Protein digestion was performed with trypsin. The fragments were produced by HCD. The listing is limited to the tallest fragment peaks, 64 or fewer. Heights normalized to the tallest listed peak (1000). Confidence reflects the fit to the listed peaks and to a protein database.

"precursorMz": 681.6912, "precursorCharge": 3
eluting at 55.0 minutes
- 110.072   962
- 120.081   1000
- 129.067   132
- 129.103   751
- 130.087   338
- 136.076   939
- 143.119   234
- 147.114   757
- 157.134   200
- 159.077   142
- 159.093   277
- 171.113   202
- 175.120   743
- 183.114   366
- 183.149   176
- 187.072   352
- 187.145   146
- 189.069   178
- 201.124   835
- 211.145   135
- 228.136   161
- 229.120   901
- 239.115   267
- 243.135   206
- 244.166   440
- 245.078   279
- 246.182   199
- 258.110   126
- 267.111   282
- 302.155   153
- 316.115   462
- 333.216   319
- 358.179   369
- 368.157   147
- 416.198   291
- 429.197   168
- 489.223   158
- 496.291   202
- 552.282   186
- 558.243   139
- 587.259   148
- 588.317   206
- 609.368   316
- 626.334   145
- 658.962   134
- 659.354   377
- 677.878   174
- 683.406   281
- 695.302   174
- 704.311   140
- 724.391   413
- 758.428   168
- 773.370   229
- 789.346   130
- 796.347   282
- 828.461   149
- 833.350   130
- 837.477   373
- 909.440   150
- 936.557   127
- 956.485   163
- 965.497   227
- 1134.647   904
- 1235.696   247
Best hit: IDEAIEHTPTVIDLYSVK [99%]
Modifications: none; Formula: C92H147N21O31; Error: -2.6 ppm; Explained intensity: 54%; Bond coverage: 11 of 17; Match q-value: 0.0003; Order taken from the database: E3-A4, I5-H7, P9-V11, L14-Y15
Peak labels:
- immonium H, 110.072
- y1-18, 129.103
- y1-17, 130.087
- immonium Y, 136.076
- y1, 147.114
- a2, 201.124
- b2, 229.120
- int(HT), 239.115
- int(IE), 243.135
- int(DE), 245.078
- y2, 246.182
- int(EH), 267.111
- int(DEA), 316.115
- y3, 333.216
- int(EHT), 368.157
- b4, 429.197
- y5, 609.368
- y12-18^2, 677.878
- y6, 724.391
- y7, 837.477
- b8, 909.440
- y17-18^2, 956.485
- y17^2, 965.497
- y10, 1134.647
- y11, 1235.696